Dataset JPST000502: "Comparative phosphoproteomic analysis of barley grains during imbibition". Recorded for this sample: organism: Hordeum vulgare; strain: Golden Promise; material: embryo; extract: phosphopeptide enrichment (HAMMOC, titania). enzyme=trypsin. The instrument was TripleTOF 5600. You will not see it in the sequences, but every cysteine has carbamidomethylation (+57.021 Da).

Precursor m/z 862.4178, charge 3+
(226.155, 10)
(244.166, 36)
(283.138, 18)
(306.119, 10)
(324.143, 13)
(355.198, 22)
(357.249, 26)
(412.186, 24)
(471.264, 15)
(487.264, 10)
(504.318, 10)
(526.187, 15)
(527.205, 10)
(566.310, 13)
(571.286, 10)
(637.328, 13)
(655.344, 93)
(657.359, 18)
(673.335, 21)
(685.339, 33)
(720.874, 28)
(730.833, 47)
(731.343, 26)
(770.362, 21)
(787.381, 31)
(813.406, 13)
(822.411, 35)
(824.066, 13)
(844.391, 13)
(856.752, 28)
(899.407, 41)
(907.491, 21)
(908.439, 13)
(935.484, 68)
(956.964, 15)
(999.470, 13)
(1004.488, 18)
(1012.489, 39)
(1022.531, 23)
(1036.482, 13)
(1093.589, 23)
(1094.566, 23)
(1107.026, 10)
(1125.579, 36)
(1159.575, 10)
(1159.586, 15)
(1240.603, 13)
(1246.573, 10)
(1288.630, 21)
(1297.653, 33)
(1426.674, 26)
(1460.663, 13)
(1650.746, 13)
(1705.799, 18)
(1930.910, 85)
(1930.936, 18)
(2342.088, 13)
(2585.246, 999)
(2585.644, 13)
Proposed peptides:
1. DRNLWHLSHEGDILEDPANEPK (fairly high)
2. DRNLWHLSHEGDLLEDPANEPK (very low)
The sequence fits with Ile and with Leu.
Mods: none | Elemental formula: C112H169N33O38 | Explained intensity: 83% | Bond coverage: 14 of 21 | Measured neutral mass: 2584.232 Da | Residues whose order the peaks leave open: D1-W5, P17-N19, P21-K22
Peak assignments for the leading candidate:
244.166	y2 +PK
655.344	y6
770.362	y7 +D
899.407	y8 +E
1012.489	y9 +L
1125.579	y10 +I
1240.603	y11 +D
1297.653	y12 +G
1426.674	y13 +E
1650.746	y15 +SH
685.339	b5
822.411	b6 +H
935.484	b7 +L
1022.531	b8 +S
1159.575	b9 +H
1288.630	b10 +E
673.335	b11^2 +G
1460.663	b12 +D
730.833	b12^2
787.381	b13^2 +I
908.439	b15^2 +LE
1930.910	b16 +D
1107.026	b19^2 +PAN
2342.088	b20 +E
226.155	y2-H2O
355.198	y3-H2O
637.328	y6-H2O
1004.488	b8-H2O
571.286	b9-H2O^2
956.964	b16-H2O^2
907.491	a7
856.752	p-NH3^3
2585.246	p
283.138	internal PAN